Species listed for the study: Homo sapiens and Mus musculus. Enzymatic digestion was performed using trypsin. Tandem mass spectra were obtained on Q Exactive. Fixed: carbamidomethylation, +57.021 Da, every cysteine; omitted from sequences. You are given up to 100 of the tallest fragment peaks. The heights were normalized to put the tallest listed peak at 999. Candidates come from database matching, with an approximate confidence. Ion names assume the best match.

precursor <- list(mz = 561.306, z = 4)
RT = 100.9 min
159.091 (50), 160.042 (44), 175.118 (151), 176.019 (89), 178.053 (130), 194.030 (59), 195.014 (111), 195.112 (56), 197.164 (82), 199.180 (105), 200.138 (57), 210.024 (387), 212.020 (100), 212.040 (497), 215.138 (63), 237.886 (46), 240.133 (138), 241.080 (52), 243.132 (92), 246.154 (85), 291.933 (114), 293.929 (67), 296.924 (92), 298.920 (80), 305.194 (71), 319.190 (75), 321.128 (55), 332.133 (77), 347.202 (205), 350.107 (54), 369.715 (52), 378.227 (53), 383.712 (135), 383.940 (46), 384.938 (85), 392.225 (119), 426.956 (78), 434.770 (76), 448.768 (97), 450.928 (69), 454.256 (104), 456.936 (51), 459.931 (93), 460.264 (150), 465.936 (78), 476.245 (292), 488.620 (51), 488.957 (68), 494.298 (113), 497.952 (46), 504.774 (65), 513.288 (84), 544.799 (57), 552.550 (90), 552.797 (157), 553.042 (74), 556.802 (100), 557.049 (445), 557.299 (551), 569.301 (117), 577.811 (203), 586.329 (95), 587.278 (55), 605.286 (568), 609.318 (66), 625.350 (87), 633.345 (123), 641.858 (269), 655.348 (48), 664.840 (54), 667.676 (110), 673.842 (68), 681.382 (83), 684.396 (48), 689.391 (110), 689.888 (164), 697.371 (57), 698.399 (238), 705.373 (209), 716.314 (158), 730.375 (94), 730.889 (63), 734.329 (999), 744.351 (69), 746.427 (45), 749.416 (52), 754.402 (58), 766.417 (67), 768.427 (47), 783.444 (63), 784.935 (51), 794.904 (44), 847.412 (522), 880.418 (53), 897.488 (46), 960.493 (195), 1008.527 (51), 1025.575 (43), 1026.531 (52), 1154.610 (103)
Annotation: 175.118: y1, 215.138: internal EI-CO, 243.132: internal EI, 246.154: y2, 319.190: b5-NH3++, 347.202: y3, 383.712: b6-NH3++, 392.225: b6++, 448.768: b7++, 465.936: b11+++, 476.245: y4, 504.774: b8-NH3++, 513.288: b8++, 544.799: y9++, 556.802: precursor-H2O++++, 557.049: precursor-NH3++++, 557.299: precursor-NH3++++ M+1, 569.301: b9-NH3++, 577.811: b9++, 587.278: y5-H2O, 605.286: y5, 609.318: y10++, 633.345: b10-NH3++, 641.858: b10++, 664.840: y11-H2O++, 667.676: y16+++, 673.842: y11++, 689.391: b11-H2O++, 689.888: b11-NH3++, 698.399: b11++, 705.373: y17+++, 716.314: y6-H2O, 734.329: y6, 746.427: b12-NH3++, 766.417: b6-NH3, 783.444: b6, 794.904: y13++, 847.412: y7, 960.493: y8, 1025.575: b8, 1154.610: b9
Best hit: KIRQQEIEEKLIEEETAR, 99%
PTMs: none; Formula: C95H164N28O34; Calculated mass: 2241.1965 Da; Explained intensity: 59%; Bonds covered: 15 of 17; Residues whose order the peaks leave open: R3-Q5